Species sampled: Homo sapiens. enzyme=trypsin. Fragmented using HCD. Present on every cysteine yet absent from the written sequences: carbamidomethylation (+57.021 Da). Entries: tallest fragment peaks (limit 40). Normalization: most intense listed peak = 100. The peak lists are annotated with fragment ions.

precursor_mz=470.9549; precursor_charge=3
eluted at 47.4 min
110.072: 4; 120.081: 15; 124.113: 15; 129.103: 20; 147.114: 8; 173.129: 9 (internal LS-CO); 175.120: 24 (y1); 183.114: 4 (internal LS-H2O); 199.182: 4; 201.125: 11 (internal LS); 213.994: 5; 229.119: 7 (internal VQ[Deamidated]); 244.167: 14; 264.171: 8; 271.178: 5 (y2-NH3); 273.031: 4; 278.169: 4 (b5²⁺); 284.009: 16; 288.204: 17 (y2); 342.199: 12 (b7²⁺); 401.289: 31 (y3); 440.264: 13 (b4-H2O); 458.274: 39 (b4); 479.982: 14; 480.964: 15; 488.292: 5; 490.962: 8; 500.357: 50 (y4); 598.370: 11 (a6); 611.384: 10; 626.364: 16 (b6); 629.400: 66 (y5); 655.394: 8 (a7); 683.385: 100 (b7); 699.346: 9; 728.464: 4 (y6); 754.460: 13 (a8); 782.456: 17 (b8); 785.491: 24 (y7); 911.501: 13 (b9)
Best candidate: RLSTPAGVQ[Deamidated]VILR
Estimated probability: 0.99
Modified residues: deamidation on Q9
Chemical formula: C62H111N19O18
Calculated mass: 1409.8354 Da
Bond coverage: 9 of 12
Source protein: Large ribosomal subunit protein bL34m (MRPL34, Q9BQ48)
Protein's organism: Homo sapiens
Precursor neutral mass: 1409.843 Da
Order not shown by the fragments: R1-T4